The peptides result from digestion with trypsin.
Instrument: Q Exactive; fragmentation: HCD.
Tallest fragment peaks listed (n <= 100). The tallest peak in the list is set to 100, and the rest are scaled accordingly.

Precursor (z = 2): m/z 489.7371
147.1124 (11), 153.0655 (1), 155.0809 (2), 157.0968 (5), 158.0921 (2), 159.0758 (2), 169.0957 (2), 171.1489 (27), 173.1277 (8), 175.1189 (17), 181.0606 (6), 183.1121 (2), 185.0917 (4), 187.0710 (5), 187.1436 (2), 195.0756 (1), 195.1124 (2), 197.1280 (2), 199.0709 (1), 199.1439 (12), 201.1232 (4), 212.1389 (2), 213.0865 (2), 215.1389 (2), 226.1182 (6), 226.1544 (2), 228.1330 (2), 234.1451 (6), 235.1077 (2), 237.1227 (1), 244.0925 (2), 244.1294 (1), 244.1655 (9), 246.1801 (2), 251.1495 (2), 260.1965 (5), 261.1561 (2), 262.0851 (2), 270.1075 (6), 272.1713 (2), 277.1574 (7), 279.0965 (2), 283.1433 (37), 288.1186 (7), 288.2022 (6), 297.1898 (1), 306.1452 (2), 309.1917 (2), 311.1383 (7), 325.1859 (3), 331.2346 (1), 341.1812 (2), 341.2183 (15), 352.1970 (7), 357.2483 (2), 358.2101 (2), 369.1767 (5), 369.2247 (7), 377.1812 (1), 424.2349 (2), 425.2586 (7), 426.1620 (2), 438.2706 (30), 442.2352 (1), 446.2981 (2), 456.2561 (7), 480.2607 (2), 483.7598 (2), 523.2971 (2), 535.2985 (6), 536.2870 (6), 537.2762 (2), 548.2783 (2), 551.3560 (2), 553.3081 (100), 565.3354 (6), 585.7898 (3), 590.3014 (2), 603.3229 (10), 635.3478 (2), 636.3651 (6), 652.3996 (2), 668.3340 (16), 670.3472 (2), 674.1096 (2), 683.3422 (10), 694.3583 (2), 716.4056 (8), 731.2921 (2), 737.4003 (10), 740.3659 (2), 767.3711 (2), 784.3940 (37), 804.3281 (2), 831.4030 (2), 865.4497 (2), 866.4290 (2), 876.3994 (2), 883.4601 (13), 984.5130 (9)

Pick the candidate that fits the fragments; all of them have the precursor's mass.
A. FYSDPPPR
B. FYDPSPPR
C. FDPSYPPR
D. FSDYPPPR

B = FYDPSPPR. Series b and y, matched ions: 6 for A, 10 for B, 4 for C and 5 for D.

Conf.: near certain
Labelled peaks:
553.3081  y5
283.1433  a2
175.1189  y1
668.3340  y6
277.1574  y5++
456.2561  y4
369.2247  y3
311.1383  b2
352.1970  y3-NH3
536.2870  y5-NH3
535.2985  y5-H2O
426.1620  b3
831.4030  y7
158.0921  y1-NH3
272.1713  y2